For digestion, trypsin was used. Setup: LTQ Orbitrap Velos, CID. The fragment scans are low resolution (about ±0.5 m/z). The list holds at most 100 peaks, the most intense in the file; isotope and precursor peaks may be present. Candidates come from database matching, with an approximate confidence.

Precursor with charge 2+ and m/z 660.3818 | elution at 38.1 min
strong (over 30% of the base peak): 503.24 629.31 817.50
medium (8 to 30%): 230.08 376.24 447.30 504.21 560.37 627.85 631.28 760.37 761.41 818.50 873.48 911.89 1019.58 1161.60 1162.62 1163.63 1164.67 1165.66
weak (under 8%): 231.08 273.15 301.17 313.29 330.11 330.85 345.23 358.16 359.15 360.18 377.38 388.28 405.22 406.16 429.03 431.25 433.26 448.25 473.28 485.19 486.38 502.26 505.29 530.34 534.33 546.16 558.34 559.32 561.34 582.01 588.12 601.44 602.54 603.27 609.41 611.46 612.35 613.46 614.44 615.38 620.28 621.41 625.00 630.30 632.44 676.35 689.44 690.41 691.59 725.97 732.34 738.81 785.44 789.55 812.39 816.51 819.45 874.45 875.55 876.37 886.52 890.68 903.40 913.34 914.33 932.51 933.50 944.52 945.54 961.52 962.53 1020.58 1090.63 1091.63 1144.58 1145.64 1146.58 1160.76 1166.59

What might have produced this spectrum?
1) [+229.1629]-ASDGAELAK[+229.1629] [99%]

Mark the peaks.
a1 (273.15) | b1 (301.17) | a2 (360.18) | y1 (376.24) | y1+i (377.38) | b2 (388.28) | y2 (447.30) | y2+i (448.25) | b3-H2O (485.19) | b3 (503.24) | b3+i (504.21) | y3 (560.37) | y3+i (561.34) | b5 (631.28) | b5+i (632.44) | y4 (689.44) | a6 (732.34) | b6 (760.37) | b6+i (761.41) | y6 (817.50) | y6+i (818.50) | b7 (873.48) | b7+i (874.45) | y7 (932.51) | y7+i (933.50) | b8 (944.52) | b8+i (945.54) | y8 (1019.58) | y8+i (1020.58)

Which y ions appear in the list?
y1, y2, y3, y4, y6, y7 and y8.

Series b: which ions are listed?
b1, b2, b3, b5, b6, b7 and b8.

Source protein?
Integrin alpha beta-propellor repeat protein (PECAL_6P15730, A0A8J2T242), residues 88 to 96.